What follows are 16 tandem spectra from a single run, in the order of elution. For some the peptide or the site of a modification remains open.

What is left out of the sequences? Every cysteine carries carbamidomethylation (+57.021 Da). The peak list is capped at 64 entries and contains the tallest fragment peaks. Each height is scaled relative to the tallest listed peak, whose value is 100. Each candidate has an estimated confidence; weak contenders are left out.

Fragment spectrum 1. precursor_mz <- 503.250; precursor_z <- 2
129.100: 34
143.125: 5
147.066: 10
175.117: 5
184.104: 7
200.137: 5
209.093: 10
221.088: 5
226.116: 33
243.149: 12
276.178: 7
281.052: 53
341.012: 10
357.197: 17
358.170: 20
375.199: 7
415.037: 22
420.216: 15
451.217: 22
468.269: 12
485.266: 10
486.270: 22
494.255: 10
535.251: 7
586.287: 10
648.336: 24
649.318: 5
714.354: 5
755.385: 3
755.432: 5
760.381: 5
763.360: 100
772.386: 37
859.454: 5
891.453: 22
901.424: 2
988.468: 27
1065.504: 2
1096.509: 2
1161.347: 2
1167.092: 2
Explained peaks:
mz,ion
175.117,y1 +R
420.216,y4 +SSA
535.251,y5 +D
648.336,y6 +L
763.360,y7 +D
891.453,y8 +K
243.149,b2 +NK
358.170,b3 +D
586.287,b5 +LD
226.116,b2-NH3
494.255,p-H2O++
Ranking:
- NKDLDSSAR | 0.99
Formula: C39H68N14O17
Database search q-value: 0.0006

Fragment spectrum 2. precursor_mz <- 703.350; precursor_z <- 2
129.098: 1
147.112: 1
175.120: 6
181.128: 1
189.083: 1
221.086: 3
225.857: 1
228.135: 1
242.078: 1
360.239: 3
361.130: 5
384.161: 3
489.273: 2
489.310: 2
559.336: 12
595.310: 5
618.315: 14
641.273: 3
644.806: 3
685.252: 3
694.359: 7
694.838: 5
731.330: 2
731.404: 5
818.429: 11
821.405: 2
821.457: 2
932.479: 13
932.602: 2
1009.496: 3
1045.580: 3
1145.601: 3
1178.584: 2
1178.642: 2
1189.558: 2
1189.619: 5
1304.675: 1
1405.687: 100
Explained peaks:
mz,ion
175.120,y1 +R
360.239,y3 +GK
489.273,y4 +E
618.315,y5 +E
731.404,y6 +I
818.429,y7 +S
932.479,y8 +N
1045.580,y9 +I
1189.619,y11 +GS
595.310,y11++
361.130,b4
694.838,p-NH3++
1405.687,p
Ranking:
- TDGSINSIEEGKR | 0.99
Formula: C56H96N18O24
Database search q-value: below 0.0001

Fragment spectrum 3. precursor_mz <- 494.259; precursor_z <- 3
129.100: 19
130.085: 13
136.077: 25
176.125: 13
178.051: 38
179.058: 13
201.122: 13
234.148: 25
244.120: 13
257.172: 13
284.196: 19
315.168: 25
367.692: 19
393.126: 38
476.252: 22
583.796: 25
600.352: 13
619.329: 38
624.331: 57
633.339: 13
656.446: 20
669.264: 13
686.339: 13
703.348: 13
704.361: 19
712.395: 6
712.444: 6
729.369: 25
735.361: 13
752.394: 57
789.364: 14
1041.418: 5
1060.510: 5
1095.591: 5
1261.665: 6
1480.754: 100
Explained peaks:
mz,ion
624.331,y5
752.394,y6 +Q
583.796,y10++
619.329,y11++ +A
315.168,b3 +DKA
729.369,b7
129.100,y1-H2O
130.085,y1-NH3
735.361,y6-NH3
367.692,y6-H2O++
1060.510,b10-NH3
1480.754,p
136.077,imm. Y
Ranking:
- DKAATLEQYGKEK | 0.90
Formula: C64H105N17O23
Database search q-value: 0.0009

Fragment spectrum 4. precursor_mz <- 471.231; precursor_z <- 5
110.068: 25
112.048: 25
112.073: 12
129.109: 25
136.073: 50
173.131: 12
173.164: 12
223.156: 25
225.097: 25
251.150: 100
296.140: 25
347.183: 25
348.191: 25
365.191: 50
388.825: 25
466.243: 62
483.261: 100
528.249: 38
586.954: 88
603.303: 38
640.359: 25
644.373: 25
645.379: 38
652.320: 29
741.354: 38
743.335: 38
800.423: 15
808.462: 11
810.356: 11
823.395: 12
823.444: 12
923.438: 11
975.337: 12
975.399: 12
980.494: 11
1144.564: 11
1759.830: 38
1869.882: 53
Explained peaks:
mz,ion
652.320,y6
1144.564,y10
741.354,y13++ +LHS
586.954,y16+++ +GGY
251.150,b2 +HL
365.191,b3 +N
466.243,b4 +T
1869.882,y17-NH3
347.183,b3-H2O
923.438,b16-H2O++
223.156,a2
225.097,int. HS
136.073,imm. Y
Ranking:
- HLNTQGGYLHSHAHFYPTGSK | 0.90
Formula: C106H150N32O30
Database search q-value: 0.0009

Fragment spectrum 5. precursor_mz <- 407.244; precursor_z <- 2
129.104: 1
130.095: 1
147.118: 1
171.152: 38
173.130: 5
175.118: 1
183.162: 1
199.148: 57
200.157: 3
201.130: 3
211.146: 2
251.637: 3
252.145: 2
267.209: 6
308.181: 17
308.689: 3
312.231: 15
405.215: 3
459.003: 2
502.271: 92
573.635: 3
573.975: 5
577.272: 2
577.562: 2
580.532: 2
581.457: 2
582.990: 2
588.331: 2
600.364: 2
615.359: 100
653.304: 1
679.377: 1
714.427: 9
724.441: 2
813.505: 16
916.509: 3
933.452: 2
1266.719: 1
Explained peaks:
mz,ion
175.118,y1 +R
405.215,y3 +TE
502.271,y4 +P
251.637,y4++
615.359,y5 +L
308.181,y5++
714.427,y6 +V
199.148,b2 +VV
312.231,b3 +L
171.152,a2
211.146,int. LP
Ranking:
- VVLPTER | 0.98
Formula: C36H64N10O11
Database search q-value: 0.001

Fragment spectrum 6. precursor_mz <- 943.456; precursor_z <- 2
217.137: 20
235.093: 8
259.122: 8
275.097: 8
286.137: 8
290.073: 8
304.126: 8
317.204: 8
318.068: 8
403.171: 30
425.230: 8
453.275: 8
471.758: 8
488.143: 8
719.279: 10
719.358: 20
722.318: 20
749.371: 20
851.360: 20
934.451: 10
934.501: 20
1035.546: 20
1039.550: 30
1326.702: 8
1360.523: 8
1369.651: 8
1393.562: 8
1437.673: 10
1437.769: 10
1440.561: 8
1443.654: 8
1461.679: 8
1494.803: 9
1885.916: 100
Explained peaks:
mz,ion
934.501,y8
1035.546,y9 +T
1437.673,y12 +ECI
719.358,y12++
851.360,b7
1461.679,b13
275.097,b2-H2O
1443.654,b13-H2O
934.451,p-H2O++
286.137,int. GVE
453.275,int. KPQV
Ranking:
- EYGVECITGKPQVSYR | 0.90
Formula: C82H128N22O27S
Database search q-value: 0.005

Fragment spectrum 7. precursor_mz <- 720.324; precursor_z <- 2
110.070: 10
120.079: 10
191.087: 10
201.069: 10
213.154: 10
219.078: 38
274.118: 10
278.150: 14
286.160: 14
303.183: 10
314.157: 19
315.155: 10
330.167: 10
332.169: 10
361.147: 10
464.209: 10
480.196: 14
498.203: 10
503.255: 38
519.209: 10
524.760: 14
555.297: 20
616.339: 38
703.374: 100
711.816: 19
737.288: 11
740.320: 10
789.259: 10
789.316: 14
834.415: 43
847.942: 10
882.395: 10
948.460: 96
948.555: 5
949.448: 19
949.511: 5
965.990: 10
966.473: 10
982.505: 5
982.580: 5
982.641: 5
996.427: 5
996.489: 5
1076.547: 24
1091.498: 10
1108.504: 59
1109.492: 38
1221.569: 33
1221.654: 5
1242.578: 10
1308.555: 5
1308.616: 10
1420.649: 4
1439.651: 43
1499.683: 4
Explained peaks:
mz,ion
303.183,y3 +GAR
503.255,y5 +EA
616.339,y6 +I
703.374,y7 +S
834.415,y8 +M
948.460,y9 +N
1108.504,y10 +C
1221.569,y11 +I
1308.616,y12 +S
219.078,b2 +MS
332.169,b3 +I
737.288,b6 +CNM
201.069,b2-H2O
314.157,b3-H2O
191.087,a2
711.816,p-NH3++
1439.651,p
330.167,int. SIE
519.209,int. ICNM
Ranking:
- MSICNMSIEAGAR | 0.99
Formula: C56H98N18O20S3
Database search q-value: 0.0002

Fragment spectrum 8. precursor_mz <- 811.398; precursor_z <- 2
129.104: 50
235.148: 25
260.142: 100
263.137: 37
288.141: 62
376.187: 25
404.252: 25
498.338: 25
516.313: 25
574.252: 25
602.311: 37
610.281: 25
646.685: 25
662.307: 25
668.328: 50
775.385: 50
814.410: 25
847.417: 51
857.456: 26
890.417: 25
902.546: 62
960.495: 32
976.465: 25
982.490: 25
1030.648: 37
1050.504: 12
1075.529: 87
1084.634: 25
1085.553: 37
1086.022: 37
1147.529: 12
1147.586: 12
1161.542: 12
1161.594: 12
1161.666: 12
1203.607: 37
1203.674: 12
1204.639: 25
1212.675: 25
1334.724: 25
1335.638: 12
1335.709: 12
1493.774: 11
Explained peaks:
mz,ion
404.252,y4
847.417,y8
960.495,y9 +I
1075.529,y10 +D
1203.607,y11 +K
602.311,y11++
662.307,b5
775.385,b6 +I
890.417,b7 +D
129.104,y1-H2O
260.142,a2
Ranking:
- TWMKDIDDNVSLGK | 0.90
Formula: C70H112N18O24S
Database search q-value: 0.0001

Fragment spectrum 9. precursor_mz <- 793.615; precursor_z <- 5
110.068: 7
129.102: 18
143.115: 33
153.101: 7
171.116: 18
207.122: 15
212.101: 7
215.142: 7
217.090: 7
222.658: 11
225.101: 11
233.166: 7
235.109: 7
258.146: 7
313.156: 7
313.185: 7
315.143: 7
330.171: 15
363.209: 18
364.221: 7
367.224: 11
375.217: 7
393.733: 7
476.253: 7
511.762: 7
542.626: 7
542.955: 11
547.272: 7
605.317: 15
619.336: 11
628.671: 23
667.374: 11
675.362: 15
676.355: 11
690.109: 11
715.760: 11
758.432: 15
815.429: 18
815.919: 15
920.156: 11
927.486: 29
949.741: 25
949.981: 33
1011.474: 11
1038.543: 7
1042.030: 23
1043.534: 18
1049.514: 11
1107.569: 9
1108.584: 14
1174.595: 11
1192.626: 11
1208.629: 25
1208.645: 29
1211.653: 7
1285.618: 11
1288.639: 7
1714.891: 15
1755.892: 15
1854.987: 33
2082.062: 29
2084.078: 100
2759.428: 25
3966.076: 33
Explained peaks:
mz,ion
222.658,y3++ +RLR
393.733,y6++ +NLD
927.486,y16++
2082.062,y18 +PM
815.429,y21+++ +PHK
171.116,b2 +AV
258.146,b3 +S
1107.569,b10
1208.645,b11 +T
153.101,b2-H2O
1288.639,b12-NH3
143.115,a2
675.362,int. PNTPHK
110.068,imm. H
Ranking:
- AVSHTIRDNLTPNTPHKPMPQDLGVESIENLDRLR | 0.90
Formula: C169H279N53O55S
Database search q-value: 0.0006

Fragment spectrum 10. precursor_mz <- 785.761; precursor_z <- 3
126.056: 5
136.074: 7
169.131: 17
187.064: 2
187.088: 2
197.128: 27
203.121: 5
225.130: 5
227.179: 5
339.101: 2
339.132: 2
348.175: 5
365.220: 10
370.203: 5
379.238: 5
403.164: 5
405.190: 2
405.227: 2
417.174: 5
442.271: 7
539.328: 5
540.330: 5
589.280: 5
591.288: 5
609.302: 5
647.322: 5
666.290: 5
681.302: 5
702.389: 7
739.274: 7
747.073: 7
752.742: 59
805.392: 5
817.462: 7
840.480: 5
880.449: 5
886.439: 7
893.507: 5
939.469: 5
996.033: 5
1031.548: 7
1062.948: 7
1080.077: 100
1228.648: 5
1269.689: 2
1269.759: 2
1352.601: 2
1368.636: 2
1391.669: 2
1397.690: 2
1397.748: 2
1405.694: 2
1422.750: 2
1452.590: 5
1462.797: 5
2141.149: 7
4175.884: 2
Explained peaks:
mz,ion
996.033,y18++
1031.548,y19++ +A
1080.077,y20++ +P
752.742,y21+++ +P
197.128,b2 +VP
365.220,b4 +PA
442.271,y4-NH3
2141.149,y20-H2O
169.131,a2
Ranking:
- VPPALSQFQNTLDKNTAAQALK | 0.60

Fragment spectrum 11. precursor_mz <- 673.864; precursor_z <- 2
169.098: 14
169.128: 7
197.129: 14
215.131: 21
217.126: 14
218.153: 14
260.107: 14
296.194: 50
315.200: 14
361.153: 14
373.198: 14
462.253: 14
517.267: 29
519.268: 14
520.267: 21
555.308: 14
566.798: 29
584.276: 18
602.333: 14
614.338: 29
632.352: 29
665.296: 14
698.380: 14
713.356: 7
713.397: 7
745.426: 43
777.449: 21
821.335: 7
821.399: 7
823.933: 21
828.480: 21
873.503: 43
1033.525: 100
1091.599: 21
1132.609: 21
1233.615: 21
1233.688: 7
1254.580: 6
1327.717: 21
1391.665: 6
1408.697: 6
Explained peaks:
mz,ion
462.253,y3 +WTR
519.268,y4 +G
632.352,y5 +I
745.426,y6 +I
873.503,y8 +GA
1033.525,y9 +C
517.267,y9++
1132.609,y10 +V
566.798,y10++
828.480,b8
614.338,y5-H2O
197.129,b2-H2O
296.194,b3-H2O
584.276,b6-H2O
260.107,int. VC
361.153,int. TVC
Ranking:
- LTVCGAIIGWTR | 0.99
Formula: C60H99N17O16S
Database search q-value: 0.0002

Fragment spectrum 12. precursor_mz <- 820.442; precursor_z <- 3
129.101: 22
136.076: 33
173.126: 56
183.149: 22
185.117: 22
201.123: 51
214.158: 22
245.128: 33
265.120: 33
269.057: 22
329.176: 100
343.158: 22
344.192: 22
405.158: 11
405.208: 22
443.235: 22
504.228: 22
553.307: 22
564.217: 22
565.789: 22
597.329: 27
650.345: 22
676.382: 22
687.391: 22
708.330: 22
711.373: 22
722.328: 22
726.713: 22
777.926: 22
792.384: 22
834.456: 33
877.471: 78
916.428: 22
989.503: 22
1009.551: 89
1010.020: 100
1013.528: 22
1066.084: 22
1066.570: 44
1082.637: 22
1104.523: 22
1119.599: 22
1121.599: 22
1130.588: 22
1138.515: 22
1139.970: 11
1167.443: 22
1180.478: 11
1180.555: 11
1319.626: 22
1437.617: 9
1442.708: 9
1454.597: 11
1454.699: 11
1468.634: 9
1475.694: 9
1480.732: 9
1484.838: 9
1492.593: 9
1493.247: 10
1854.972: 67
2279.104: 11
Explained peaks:
mz,ion
711.373,y6
676.382,y12++
877.471,y16++
1854.972,y17 +T
1066.084,y19++ +IY
201.123,b2 +SI
329.176,b3 +Q
1119.599,y10-H2O
1121.599,y20-NH3++
173.126,a2
405.208,int. QIY
136.076,imm. Y
Ranking:
- SIQIYTSLDSLTQAVKPNVPER | 0.90
Formula: C108H179N29O36
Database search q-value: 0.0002

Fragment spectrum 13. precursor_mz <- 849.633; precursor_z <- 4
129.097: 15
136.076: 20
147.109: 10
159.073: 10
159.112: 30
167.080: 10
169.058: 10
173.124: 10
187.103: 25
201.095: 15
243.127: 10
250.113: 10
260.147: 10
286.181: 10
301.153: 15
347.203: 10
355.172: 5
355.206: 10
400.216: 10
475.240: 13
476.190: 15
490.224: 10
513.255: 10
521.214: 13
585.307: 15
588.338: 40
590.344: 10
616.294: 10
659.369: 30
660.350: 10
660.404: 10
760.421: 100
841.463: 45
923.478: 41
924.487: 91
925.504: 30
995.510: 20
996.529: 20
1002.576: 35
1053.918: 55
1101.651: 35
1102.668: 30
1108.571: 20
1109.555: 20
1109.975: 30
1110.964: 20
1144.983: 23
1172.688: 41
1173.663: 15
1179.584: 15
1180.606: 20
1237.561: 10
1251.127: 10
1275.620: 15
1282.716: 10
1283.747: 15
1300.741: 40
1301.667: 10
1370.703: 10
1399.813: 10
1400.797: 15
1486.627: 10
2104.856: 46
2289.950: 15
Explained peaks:
mz,ion
588.338,y6
659.369,y7 +A
760.421,y8 +T
923.478,y9 +Y
1108.571,y11 +NA
1179.584,y12 +A
286.181,b3 +SVV
1237.561,y23-H2O++
159.112,a2
136.076,imm. Y
Ranking:
- SVVTCDIECHFHNDTGCAIANAYTALEAGAK | 0.60

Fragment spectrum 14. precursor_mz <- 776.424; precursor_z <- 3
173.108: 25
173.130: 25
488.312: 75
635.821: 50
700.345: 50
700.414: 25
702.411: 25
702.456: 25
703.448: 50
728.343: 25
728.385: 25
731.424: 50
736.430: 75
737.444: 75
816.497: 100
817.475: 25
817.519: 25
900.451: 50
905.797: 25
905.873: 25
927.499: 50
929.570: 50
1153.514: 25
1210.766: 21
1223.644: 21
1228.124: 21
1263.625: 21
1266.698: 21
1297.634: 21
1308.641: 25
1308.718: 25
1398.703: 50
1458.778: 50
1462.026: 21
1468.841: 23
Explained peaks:
mz,ion
488.312,y4
702.456,y6 +TI
816.497,y7 +N
929.570,y8 +I
736.430,b7
1398.703,b13
173.130,a2
Ranking:
- SIIIHTAPYSADEINTILSIR | 0.90
Formula: C104H171N27O33
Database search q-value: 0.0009

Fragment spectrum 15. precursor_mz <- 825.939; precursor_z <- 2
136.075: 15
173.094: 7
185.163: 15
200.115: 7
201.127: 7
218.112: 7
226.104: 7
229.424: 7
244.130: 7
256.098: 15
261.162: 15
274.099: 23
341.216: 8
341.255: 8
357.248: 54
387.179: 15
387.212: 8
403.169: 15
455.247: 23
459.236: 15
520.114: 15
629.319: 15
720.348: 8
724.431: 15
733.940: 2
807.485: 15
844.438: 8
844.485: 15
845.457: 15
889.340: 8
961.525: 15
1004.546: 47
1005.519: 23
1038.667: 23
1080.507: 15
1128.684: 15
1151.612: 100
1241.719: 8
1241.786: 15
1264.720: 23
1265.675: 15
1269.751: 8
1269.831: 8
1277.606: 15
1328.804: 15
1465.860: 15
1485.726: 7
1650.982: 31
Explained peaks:
mz,ion
357.248,y3 +PIK
1004.546,y9
1151.612,y10 +F
274.099,b3 +GSE
1080.507,b10
256.098,b3-H2O
629.319,b6-H2O
1277.606,b12-NH3
Ranking:
- GSELLFGNDFTIPIK | 0.90
Formula: C77H119N17O23
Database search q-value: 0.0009

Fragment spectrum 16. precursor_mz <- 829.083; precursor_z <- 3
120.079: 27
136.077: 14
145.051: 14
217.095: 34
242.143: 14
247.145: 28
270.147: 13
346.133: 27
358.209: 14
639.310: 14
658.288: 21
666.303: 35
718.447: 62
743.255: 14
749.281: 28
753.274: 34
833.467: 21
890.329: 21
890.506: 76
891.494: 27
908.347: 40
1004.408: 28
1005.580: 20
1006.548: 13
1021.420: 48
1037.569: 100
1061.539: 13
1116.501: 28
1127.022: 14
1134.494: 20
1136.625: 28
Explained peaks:
mz,ion
718.447,y6
833.467,y7 +D
890.506,y8 +G
1037.569,y9 +F
1136.625,y10 +V
1061.539,y19++
908.347,b8
1021.420,b9 +L
1134.494,b10 +I
217.095,b2-H2O
346.133,b3-H2O
890.329,b8-H2O
1004.408,b9-NH3
1116.501,b10-H2O
358.209,int. PFI
120.079,imm. F
Ranking:
- FSEPSMNDLIQSVFGDPFITLK | 0.90
Formula: C114H173N25O35S
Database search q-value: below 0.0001

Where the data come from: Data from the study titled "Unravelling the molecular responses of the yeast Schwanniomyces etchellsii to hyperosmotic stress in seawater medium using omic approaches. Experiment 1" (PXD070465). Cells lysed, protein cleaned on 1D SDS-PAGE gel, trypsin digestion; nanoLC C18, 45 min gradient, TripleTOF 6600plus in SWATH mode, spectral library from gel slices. Protease for the digest: trypsin. Mass spectrometer: TripleTOF 6600+.